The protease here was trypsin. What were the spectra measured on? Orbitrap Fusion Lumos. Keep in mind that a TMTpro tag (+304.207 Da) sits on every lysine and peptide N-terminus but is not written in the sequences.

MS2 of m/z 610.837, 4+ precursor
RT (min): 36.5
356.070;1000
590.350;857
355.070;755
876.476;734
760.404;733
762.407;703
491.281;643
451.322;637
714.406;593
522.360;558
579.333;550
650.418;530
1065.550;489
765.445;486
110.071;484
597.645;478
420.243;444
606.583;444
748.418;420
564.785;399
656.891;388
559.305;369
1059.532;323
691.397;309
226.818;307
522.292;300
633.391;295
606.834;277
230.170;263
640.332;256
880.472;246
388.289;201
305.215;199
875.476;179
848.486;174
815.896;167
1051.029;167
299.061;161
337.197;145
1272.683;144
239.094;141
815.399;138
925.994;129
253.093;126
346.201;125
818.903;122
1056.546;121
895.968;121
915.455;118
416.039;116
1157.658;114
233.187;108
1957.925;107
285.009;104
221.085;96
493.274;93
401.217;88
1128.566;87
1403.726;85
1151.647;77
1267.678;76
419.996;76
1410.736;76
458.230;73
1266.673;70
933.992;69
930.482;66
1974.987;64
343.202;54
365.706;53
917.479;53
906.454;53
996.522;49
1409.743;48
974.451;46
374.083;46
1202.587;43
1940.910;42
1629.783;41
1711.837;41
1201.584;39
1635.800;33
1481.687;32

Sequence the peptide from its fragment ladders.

The precursor m/z of 610.837 at charge 4+ translates to a neutral mass of 2439.319 Da.

y series (read from the C-terminus; start 19.018, water plus a proton):
y1 451.322: +432.304 = K(+304.21)
y2 522.360: +71.038 = A
y3 650.418: +128.058 = Q
y4 765.445: +115.027 = D
y5 880.472: +115.027 = D
Subtract the last y ion from the whole peptide (MH+): 1559.85 = unidentified residues

b ions read from the N-terminal end; the starting point is a proton (1.007):
b1 420.243: +419.236 = D with the terminal +304.21
b2 491.281: +71.038 = A
b3 590.350: +99.069 = V
b4 691.397: +101.047 = T
b5 748.418: +57.021 = G
b6 876.476: +128.058 = Q
b8 1128.566: +252.090 = a mass that would fit D + H

Joining the ladders at b 1128.566 and y 880.472: 432.30 = K(+304.21)

What the steps support is DAVTGQ[252.090]KDDQAK; they leave the rest open.

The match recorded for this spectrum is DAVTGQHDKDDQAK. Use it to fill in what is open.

252.090 = HD (calculated 252.086)
Calculated mass 2439.318 Da; observed 2439.319 Da.

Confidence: 99%
Fragment ions:
- 590.35: b3
- 876.48: b6
- 491.28: b2
- 451.32: y1
- 714.41: y7++
- 522.36: y2
- 650.42: y3
- 765.45: y4
- 110.07: H immonium
- 597.65: b11+++
- 420.24: b1
- 606.58: p-NH3++++
- 748.42: b5
- 564.79: b8++
- 656.89: y6++
- 559.31: b10+++
- 691.40: b4
- 522.29: y8+++
- 633.39: y3-NH3
- 606.83: p-NH3++++ isotope
- 640.33: b12+++
- 880.47: y5
- 305.22: tag ion
- 875.48: y10++
- 848.49: a6
- 925.99: y11++
- 253.09: int. HD
- 895.97: b11++
- 1128.57: b8
- 917.48: y11-NH3++